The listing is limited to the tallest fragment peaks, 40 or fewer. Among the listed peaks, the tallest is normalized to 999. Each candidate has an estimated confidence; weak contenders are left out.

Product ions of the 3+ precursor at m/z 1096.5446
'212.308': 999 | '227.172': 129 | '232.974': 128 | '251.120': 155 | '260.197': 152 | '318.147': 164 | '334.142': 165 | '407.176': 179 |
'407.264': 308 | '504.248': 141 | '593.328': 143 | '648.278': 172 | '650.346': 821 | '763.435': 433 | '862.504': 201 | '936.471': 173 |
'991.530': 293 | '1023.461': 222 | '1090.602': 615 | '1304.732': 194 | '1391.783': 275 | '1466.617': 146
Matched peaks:
- y2, 260.197
- y3, 407.264
- y5, 593.328
- y6, 650.346
- y7, 763.435
- y8, 862.504
- y9, 991.530
- y10, 1090.602
- y12, 1304.732
- y13, 1391.783
- b3, 407.176
- b11, 1023.461
- b15, 1466.617
- b6-H2O, 648.278
- a2, 251.120
- internal-M(+15.99)AV, 318.147
- internal-GEF, 334.142
Likeliest peptide: MFQSTAGSGGVQEDALM(+15.99)AVSTLVEVLGGEFLK (confidence 90%)
Calculated mass: 3286.6101 Da
Precursor mass error: +0.6 ppm
Share of listed intensity explained: 75%
Bond coverage: 13 of 31
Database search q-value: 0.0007
Protein's organism: Homo sapiens
Stretches of unproven order: M1-Q3, S4-V11, Q12-A15, L16-V19, T21-L22, G28-E29, L31-K32

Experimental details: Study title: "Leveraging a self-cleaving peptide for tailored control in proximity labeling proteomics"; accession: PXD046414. Sample source (organism): Homo sapiens. Sample details: material: cells; extract: streptavidin pull-down of biotinylated proteins. Protease: trypsin. The experiment used Q Exactive HF as its mass spectrometer. Where isotope peaks gave a fragment's charge, it was converted to its singly charged m/z.